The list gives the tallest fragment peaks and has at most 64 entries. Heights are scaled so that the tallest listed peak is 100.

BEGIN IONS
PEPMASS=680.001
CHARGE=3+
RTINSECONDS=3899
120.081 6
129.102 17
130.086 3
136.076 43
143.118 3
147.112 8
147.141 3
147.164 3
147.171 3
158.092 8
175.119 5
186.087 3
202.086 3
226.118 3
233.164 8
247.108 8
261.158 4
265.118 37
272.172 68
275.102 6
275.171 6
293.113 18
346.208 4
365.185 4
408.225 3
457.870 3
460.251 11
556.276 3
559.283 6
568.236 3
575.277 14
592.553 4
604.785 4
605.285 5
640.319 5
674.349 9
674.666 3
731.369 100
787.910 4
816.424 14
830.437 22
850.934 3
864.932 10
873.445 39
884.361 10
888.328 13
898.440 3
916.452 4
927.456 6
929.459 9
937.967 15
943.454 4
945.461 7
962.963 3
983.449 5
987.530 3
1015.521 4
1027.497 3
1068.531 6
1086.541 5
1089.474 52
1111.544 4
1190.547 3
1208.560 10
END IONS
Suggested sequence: YENGKYDIKD(-18.01)VGVDNAGAK
Match confidence: strong, 90%
Formula: C89H136N24O31; Intensity explained: 63%; Bond coverage: 14 of 18; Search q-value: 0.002; Source protein: Maltose/maltodextrin-binding periplasmic protein (malE, P0AEX9); Taxon: Escherichia coli; Neutral mass: 2036.981 Da; Order taken from the database: K5-I8, G17-A18
Fragment ions: 129.102 is y1-H2O | 130.086 is y1-NH3 | 136.076 is immonium Y | 147.112 is y1 | 158.092 is internal NA-CO | 186.087 is internal NA | 226.118 is internal KD(-18.01) | 265.118 is a2 | 275.102 is b2-H2O | 275.171 is y3 | 293.113 is b2 | 346.208 is y4 | 460.251 is y5 | 556.276 is b9^2 | 575.277 is y6 | 604.785 is b10^2 | 605.285 is b10^2 13C | 674.349 is y7 | 731.369 is y8 | 787.910 is y15^2 | 816.424 is y16^2 | 830.437 is y9 | 864.932 is y17-NH3^2 | 873.445 is y17^2 | 927.456 is y10 | 929.459 is y18-NH3^2 | 937.967 is y18^2 | 983.449 is b8 | 1111.544 is b9 | 1190.547 is b10-H2O | 1208.560 is b10

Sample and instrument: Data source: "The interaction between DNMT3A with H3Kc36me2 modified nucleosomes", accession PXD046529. Source organism: Homo sapiens. Sample details: material: recombinant DNMT3A1 (1-427) in complex with H3Kc36me2 nucleosomes; treatment: EDC/sulfo-NHS cross-linking; extract: gel bands above DNMT3A1 1-427, tryptic digest. The proteins had been digested by trypsin. Run on Orbitrap Fusion Lumos.